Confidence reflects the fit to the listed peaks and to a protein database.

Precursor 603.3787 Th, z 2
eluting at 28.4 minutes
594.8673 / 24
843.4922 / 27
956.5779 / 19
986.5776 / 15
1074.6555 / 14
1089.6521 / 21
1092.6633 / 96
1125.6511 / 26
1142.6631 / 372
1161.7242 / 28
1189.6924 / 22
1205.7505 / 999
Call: VPRTHRLITL
Match probability: 60%
Explained peaks:
- 1205.75: prec
- 843.49: b7-NH3
- 594.87: prec-NH3^2+
- 1089.65: y9-NH3
- 956.58: b8-NH3
- 1074.66: b9

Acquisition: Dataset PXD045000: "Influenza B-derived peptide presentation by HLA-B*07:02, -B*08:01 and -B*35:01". The biological material was derived from Homo sapiens. Sample details: strain: C1R.B*07:02; material: B-lymphoblastoid cells; genotype: transfected with HLA-B*07:02; treatment: uninfected; extract: HLA class I peptides immunopurified with W6/32 antibody; fraction: pool 9. Which protease was used? None; the peptides were measured undigested. Instrument for these spectra: Q Exactive.